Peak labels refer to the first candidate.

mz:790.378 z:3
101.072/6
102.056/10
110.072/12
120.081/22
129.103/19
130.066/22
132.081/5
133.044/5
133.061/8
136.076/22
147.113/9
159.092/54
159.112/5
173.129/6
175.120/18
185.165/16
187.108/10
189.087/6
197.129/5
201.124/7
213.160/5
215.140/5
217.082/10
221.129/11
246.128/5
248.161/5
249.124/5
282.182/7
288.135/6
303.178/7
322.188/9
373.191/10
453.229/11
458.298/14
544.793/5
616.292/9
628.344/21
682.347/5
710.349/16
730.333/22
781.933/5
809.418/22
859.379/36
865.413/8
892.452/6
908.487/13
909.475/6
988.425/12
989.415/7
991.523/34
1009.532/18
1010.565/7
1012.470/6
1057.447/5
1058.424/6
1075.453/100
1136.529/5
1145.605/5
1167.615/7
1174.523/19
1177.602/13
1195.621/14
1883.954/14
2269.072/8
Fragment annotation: y8 1075.453, Imm-W 159.092, y6 859.379, b10-H2O 991.523, y5 730.333, Imm-F 120.081, Imm-Y 136.076, b8 809.418, y9 1174.523, y1 175.120, b10 1009.532, b7 710.349, b11 1195.621, b11-H2O 1177.602, b9 908.487, y7 988.425, Imm-H 110.072, y3 453.229, internal ES 217.082, Imm-E 102.056, internal WVS 373.191, b2 187.108, y4 616.292, y2 322.188, internal SL 201.124, a11 1167.615, b3-H2O 282.182, internal SL-CO 173.129, y8-NH3 1058.424, internal ES-CO 189.087, internal TW 288.135, a2 159.112, y8-H2O 1057.447
Putative IDs:
* VSLESGHVVTWVSEENYMFR - 0.99
Calculated monoisotopic mass: 2368.1158 Da
Matched intensity: 69%
Backbone bonds with an ion: 14 of 19
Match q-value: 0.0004
Protein: methionine--tRNA ligase (Tb10.70.6470, Q38C91)
Residues: 389-408
Species: Trypanosoma brucei
Precursor neutral mass: 2368.112 Da
Stretches of unproven order: V1-S2, L3-H7

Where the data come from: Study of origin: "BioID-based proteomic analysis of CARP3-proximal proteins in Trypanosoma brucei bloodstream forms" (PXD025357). Organism of origin: Trypanosoma brucei. Proteins were proteolysed with trypsin. MS/MS acquired on Q Exactive. Multiply charged fragments may be listed at their singly charged m/z, since the data were charge-deconvoluted.